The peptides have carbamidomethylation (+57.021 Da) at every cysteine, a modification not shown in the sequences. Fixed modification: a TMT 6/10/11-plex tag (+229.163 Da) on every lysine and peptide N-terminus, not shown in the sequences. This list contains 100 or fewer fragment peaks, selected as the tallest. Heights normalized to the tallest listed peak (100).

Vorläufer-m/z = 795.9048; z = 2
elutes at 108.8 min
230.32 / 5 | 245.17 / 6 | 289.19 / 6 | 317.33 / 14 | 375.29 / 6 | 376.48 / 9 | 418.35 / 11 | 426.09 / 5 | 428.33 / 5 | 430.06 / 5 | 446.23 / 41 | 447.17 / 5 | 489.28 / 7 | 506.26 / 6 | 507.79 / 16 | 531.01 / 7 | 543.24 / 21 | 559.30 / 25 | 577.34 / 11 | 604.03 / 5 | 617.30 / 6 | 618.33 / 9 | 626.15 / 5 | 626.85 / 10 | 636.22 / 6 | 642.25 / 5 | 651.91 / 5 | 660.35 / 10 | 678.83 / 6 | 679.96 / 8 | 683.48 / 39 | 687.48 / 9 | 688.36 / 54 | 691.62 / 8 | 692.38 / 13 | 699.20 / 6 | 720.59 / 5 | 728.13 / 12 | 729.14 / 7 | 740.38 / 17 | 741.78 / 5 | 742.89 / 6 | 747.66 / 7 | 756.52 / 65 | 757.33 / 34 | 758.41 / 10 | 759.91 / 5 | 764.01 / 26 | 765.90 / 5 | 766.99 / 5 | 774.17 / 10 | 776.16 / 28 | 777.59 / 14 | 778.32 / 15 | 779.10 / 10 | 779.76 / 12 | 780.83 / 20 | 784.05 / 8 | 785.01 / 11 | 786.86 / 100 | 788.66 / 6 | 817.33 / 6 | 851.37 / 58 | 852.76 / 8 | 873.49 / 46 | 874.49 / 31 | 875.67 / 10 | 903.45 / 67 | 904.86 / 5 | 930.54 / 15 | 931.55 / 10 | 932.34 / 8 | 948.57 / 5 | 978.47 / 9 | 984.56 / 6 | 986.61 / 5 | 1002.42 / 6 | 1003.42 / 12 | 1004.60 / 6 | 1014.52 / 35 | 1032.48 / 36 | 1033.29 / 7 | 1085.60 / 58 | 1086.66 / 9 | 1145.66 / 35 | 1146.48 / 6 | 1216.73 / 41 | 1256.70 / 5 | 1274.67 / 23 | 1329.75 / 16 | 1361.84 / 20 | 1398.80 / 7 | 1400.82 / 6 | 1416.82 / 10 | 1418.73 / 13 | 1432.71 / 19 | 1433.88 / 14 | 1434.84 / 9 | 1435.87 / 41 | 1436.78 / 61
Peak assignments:
245.17,y2-NH3
317.33,b1
375.29,y3
418.35,a2
428.33,b2-H2O
446.23,b2
447.17,b2 13C
489.28,y4-NH3
506.26,y4
559.30,b3
577.34,y5
660.35,a4
688.36,b4
740.38,y6
786.86,parent-H2O++
851.37,b5
903.45,y7
986.61,a6
1014.52,b6
1032.48,y8
1033.29,y8 13C
1085.60,b7
1086.66,b7 13C
1145.66,y9
1146.48,y9 13C
1216.73,b8
1256.70,y10-H2O
1274.67,y10
1329.75,b9
1398.80,b10-H2O
1416.82,b10
Match: SEIEYYAMLSR
Match probability: 0.99
Formula: C68[13C]4H112N15[15N]O22S
Calculated mass: 1589.7962 Da
Share of listed intensity explained: 45%
Precursor neutral mass: 1589.795 Da

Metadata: The specimen is from Paratrimastix pyriformis. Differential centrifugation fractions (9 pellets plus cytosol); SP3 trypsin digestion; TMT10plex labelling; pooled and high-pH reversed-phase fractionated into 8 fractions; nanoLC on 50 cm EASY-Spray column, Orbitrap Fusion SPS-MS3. The sample: material: cells; tmt channels: differential centrifugation subcellular fractions (LOPIT). Cleaved with trypsin. Instrument: Orbitrap Fusion, CID. Fragment tolerance: 0.5 m/z.